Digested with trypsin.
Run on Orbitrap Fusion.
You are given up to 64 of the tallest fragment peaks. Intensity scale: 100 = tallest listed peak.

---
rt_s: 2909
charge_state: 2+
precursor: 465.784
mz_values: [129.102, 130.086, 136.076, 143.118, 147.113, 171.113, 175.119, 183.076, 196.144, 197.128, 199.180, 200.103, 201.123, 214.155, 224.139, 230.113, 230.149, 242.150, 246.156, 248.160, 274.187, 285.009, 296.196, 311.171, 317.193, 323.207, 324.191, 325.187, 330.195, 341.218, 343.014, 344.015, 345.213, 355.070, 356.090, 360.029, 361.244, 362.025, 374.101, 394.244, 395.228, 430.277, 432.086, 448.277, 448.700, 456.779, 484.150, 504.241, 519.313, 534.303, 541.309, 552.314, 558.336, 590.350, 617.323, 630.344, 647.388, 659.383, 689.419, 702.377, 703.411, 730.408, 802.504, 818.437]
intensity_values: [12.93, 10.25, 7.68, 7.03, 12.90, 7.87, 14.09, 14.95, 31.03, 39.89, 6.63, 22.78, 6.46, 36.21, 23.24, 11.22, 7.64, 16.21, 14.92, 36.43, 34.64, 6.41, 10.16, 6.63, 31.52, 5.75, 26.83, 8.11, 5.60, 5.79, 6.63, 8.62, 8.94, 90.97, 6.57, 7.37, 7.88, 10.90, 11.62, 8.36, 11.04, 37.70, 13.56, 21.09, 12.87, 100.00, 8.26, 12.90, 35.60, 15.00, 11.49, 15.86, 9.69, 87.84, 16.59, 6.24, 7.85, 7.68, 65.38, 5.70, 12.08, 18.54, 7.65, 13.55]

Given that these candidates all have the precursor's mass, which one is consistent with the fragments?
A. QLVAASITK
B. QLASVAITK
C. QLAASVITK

Choice A, QLVAASITK. b and y ions matched to peaks: 11 for A, 7 for B and 7 for C.

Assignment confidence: 99%
Fragment ions: 147.113 y1, 248.160 y2, 361.244 y3, 448.277 y4, 519.313 y5, 590.350 y6, 689.419 y7, 345.213 y7++, 802.504 y8, 242.150 b2, 341.218 b3, 129.102 y1-H2O, 130.086 y1-NH3, 230.149 y2-H2O, 224.139 b2-H2O, 323.207 b3-H2O, 324.191 b3-NH3, 394.244 b4-H2O, 395.228 b4-NH3, 552.314 b6-H2O, 214.155 a2, 456.779 precursor-H2O++, 143.118 int. VA-CO, 171.113 int. VA, 201.123 int. SI, 230.113 int. AAS